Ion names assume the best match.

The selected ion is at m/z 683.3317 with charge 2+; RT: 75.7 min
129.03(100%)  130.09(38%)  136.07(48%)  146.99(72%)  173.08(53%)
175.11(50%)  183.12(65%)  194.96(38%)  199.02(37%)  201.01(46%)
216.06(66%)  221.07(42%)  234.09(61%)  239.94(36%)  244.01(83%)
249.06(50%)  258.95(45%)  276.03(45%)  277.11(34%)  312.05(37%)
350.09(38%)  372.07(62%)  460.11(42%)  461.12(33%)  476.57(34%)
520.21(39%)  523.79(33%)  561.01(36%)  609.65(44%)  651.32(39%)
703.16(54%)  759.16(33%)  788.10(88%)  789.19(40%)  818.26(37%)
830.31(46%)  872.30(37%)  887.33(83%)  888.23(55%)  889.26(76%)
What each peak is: {"y1 +K": 146.99, "y2 +S": 234.09, "y6": 703.16, "y7 +D": 818.26, "y8 +A": 889.26, "b2 +LS": 201.01, "y1-H2O": 129.03, "b3-H2O": 312.05, "a2": 173.08}
Possible sequences:
  LSEM(+15.99)ADLENLSK: almost certain
Calculated mass: 1364.6493 Da
Explained intensity: 27%
Bonds covered: 6 of 11
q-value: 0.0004

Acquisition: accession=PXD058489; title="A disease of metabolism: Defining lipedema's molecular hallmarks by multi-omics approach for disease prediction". The sample under study is from Homo sapiens. Recorded for this sample: run type: fraction series; material: subcutaneous adipose tissue; fraction: gel slice 1. The peptides come from proteins digested with trypsin. Instrument: Orbitrap Fusion Lumos. Fragment masses are of low resolution, good to about 0.5 m/z.